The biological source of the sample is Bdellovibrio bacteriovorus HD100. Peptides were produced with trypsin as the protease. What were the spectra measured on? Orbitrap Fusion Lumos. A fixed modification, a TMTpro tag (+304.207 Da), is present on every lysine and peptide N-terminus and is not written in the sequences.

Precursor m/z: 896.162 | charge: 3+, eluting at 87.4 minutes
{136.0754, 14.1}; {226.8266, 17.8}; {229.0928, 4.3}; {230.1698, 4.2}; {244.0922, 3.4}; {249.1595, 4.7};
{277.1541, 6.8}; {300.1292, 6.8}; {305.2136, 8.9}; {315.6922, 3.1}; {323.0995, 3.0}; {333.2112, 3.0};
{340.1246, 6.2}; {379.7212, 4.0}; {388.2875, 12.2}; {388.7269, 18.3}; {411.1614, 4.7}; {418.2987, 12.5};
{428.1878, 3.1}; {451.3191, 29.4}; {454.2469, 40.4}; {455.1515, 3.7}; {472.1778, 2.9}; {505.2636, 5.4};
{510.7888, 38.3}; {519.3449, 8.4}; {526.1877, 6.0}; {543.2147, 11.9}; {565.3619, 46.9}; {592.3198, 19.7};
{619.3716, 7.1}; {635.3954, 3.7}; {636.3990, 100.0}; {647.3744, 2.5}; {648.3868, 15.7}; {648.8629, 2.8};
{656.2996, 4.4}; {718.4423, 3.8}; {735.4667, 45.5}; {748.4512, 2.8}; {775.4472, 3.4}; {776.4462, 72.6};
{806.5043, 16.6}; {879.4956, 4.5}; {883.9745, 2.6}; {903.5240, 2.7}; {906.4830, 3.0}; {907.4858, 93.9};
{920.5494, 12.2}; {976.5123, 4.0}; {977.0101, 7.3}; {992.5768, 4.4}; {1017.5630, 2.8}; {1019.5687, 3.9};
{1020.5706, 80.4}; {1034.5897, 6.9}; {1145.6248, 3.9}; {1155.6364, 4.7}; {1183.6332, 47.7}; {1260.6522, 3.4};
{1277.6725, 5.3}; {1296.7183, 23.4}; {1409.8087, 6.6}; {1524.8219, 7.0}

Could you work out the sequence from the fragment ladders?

The precursor appears at m/z 896.162 with charge 3+; its neutral mass is 2685.464 Da.

Reading the y ions from the C-terminus, with water plus a proton (19.018) as the start:
y1 451.3191: +432.3013 = K(+304.21)
y2 565.3619: +114.0428 = N
y3 636.3990: +71.0371 = A
y4 735.4667: +99.0677 = V
y5 806.5043: +71.0376 = A
y6 920.5494: +114.0451 = N
y7 1034.5897: +114.0403 = N
y9 1277.6725: +243.0828 = a gap that fits D + Q, or E + N, or G + W (order open)
Gap from the last y ion to MH+: 1408.80 = a gap, left open

The b ladder begins at 1.007 (a proton) and is read from the N-terminus:
b1 418.2987: +417.2914 = L/I with the terminal +304.21
b2 519.3449: +101.0462 = T
b3 648.3868: +129.0419 = E
b4 776.4462: +128.0594 = Q
b5 907.4858: +131.0396 = M
b6 1020.5706: +113.0848 = L/I
b7 1183.6332: +163.0626 = Y
b8 1296.7183: +113.0851 = L/I
b9 1409.8087: +113.0904 = L/I
b10 1524.8219: +115.0132 = D

Between the cleavages of b 1524.8219 and y 1034.5897, by the precursor mass: 128.07 = Q

LTEQMIYLLDQNNAVANK is the matched peptide, and its calculated mass is 2685.466 Da. The masses do not tell L from I, so that choice is not read from the ladders.

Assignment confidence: high
Marked peaks: 636.3990 -> y3, 907.4858 -> b5, 1020.5706 -> b6, 776.4462 -> b4, 1183.6332 -> b7, 565.3619 -> y2, 735.4667 -> y4, 451.3191 -> y1, 1296.7183 -> b8, 806.5043 -> y5, 648.3868 -> b3, 136.0754 -> imm Y, 418.2987 -> b1, 920.5494 -> y6, 305.2136 -> whole tag, 519.3449 -> b2, 619.3716 -> y3-NH3, 1524.8219 -> b10, 1034.5897 -> y7, 300.1292 -> NNA internal, 277.1541 -> IY internal, 1409.8087 -> b9, 505.2636 -> YLLD internal, 1277.6725 -> y9, 1155.6364 -> a7, 249.1595 -> IY-CO internal, 879.4956 -> a5, 992.5768 -> a6, 229.0928 -> NN internal, 1145.6248 -> y8-NH3, 718.4423 -> y4-NH3, 244.0922 -> DQ internal, 1260.6522 -> y9-NH3, 428.1878 -> QNNA internal, 472.1778 -> DQNN internal, 1017.5630 -> y7-NH3, 748.4512 -> a4, 903.5240 -> y6-NH3